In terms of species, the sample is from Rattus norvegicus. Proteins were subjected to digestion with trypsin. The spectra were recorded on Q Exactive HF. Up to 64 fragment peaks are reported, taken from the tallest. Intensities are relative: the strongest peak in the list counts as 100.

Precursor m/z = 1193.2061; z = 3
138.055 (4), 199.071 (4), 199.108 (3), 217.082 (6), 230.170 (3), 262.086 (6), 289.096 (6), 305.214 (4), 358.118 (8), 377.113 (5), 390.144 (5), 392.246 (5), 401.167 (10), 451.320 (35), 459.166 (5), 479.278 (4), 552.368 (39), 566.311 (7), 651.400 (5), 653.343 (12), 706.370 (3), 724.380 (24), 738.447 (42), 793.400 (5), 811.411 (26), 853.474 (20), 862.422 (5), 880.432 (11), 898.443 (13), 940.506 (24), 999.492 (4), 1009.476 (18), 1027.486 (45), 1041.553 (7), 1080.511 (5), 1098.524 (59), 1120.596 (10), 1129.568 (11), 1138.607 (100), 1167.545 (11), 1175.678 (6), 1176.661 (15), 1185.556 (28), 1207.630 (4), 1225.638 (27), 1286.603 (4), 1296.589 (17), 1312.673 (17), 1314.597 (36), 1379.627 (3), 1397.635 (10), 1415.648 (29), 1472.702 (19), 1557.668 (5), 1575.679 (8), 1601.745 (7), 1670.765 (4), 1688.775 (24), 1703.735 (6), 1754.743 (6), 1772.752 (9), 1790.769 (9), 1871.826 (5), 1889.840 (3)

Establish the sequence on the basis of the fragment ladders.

The neutral mass calculated from the precursor m/z 1193.2061 and charge 3+ is 3576.596 Da.

y series, reading in from the C-terminus, initial value water plus a proton (19.018):
y1 451.320: +432.302 = K(+304.21)
y2 552.368: +101.048 = T
y3 738.447: +186.079 = W
y4 853.474: +115.027 = D
y5 940.506: +87.032 = S
y6 1041.553: +101.047 = T
y7 1138.607: +97.054 = P
y8 1225.638: +87.031 = S
y9 1312.673: +87.035 = S
y10 1472.702: +160.029 = C(+57.02)
y11 1601.745: +129.043 = E
y12 1688.775: +87.030 = S
The whole peptide (MH+) lies 1888.83 above the last y ion, matching an unassigned stretch

b ladder (N-terminus first), start = proton (1.007):
b1 392.246: +391.239 = S with the terminal +304.21
b2 479.278: +87.032 = S
b3 566.311: +87.033 = S
b4 653.343: +87.032 = S
b5 724.380: +71.037 = A
b6 811.411: +87.031 = S
b7 898.443: +87.032 = S
b8 1027.486: +129.043 = E
b9 1098.524: +71.038 = A
b10 1185.556: +87.032 = S
b11 1314.597: +129.041 = E
b12 1415.648: +101.051 = T
b13 1575.679: +160.031 = C(+57.02)
b14 1703.735: +128.056 = Q
b15 1790.769: +87.034 = S
b16 1889.840: +99.071 = V

Peptide: [TMTpro]-SSSSASSEASETC[Carbamidomethyl]QSVSEC[Carbamidomethyl]SSPTSDWTK[TMTpro] | calculated mass: 3576.597 Da.

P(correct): 0.99
Peak assignments: y_1 451.320, y_2 552.368, y_3 738.447, y_4 853.474, y_5 940.506, y_6 1041.553, y_7 1138.607, y_8 1225.638, y_9 1312.673, y_10 1472.702, y_11 1601.745, y_12 1688.775, b_1 392.246, b_2 479.278, b_3 566.311, b_4 653.343, b_5 724.380, b_6 811.411, b_7 898.443, b_8 1027.486, b_9 1098.524, b_10 1185.556, b_11 1314.597, b_12 1415.648, b_13 1575.679, b_14 1703.735, b_15 1790.769, b_16 1889.840, y_7-H2O 1120.596, y_8-H2O 1207.630, y_12-H2O 1670.765, b_5-H2O 706.370, b_6-H2O 793.400, b_7-H2O 880.432, b_8-H2O 1009.476, b_9-H2O 1080.511, b_10-H2O 1167.545, b_11-H2O 1296.589, b_12-H2O 1397.635, b_13-H2O 1557.668, b_15-H2O 1772.752, b_16-H2O 1871.826, a_8 999.492, a_11 1286.603, internal-SE-H2O 199.071, internal-PT 199.108, internal-SE 217.082, internal-TC[Carbamidomethyl] 262.086, internal-C[Carbamidomethyl]Q 289.096, internal-SEC[Carbamidomethyl] 377.113, internal-TC[Carbamidomethyl]Q 390.144, internal-PTSD 401.167, tag ion 305.214